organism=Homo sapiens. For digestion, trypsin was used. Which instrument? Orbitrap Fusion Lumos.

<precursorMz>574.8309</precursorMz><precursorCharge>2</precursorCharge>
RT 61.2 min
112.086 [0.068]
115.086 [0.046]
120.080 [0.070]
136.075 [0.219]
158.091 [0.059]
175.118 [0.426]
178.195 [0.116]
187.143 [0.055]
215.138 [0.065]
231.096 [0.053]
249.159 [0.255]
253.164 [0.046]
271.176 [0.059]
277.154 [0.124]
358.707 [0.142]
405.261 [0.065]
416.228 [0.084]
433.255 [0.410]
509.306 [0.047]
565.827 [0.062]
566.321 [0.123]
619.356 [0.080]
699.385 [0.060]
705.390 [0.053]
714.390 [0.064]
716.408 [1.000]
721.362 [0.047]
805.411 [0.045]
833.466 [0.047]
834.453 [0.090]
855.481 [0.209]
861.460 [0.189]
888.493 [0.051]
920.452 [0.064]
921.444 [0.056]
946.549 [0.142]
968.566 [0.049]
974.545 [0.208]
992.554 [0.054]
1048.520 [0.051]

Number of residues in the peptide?
Its length is 9 residues.

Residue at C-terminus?
Arginine, symbol R.

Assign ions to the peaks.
{"175.118": "y1", "619.356": "y5", "716.408": "y6", "358.707": "y6^2+", "277.154": "b2", "433.255": "b3", "714.390": "b6", "861.460": "b7", "974.545": "b8", "158.091": "y1-NH3", "271.176": "y2-NH3", "699.385": "y6-NH3", "855.481": "y7-NH3", "968.566": "y8-NH3", "416.228": "b3-NH3", "249.159": "a2", "405.261": "a3", "833.466": "a7", "946.549": "a8", "565.827": "p-H2O^2+", "566.321": "p-NH3^2+", "112.086": "Imm-R-NH3", "120.080": "Imm-F", "136.075": "Imm-Y"}

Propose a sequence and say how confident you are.
1) YLRPPSFLR, 99%

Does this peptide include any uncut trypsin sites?
No.

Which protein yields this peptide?
Alpha-crystallin B chain (CRYAB, P02511), residues 48 to 56.